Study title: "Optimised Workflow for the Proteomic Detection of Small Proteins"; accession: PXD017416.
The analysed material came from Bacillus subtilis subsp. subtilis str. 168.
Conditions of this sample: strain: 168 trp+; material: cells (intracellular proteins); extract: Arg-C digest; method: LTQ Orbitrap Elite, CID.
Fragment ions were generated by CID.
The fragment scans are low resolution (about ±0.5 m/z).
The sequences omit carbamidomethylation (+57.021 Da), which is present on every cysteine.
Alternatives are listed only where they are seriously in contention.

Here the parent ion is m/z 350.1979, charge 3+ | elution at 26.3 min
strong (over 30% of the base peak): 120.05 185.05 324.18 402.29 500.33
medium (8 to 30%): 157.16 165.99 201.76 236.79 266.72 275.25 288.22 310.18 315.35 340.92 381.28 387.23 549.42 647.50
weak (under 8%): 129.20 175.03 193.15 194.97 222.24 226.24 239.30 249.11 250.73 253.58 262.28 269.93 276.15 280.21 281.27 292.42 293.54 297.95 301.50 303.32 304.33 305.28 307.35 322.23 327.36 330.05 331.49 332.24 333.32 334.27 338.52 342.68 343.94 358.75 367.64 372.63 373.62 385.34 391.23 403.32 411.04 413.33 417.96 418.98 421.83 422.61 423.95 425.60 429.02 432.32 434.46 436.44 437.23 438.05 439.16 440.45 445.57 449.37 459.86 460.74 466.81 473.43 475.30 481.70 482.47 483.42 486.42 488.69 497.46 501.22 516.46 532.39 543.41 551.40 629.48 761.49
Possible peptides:
1) KEELFNLR - 0.99
Mods: none
Elemental formula: C47H77N13O14
Intensity explained: 62%
Cleavages seen: 4 of 7
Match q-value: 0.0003
Precursor neutral mass: 1047.572 Da
Stretches of unproven order: K1-E3, L7-R8
Assigned peaks: 288.22 is y2 +LR | 402.29 is y3 +N | 201.76 is y3++ | 549.42 is y4 +F | 275.25 is y4++ | 387.23 is b3 +KEE | 500.33 is b4 +L | 250.73 is b4++ | 647.50 is b5 +F | 324.18 is b5++ | 381.28 is b6++ +N | 157.16 is y1-H2O | 385.34 is y3-NH3 | 315.35 is b5-H2O++ | 120.05 is immonium F | 403.32 is y3 isotope | 501.22 is b4 isotope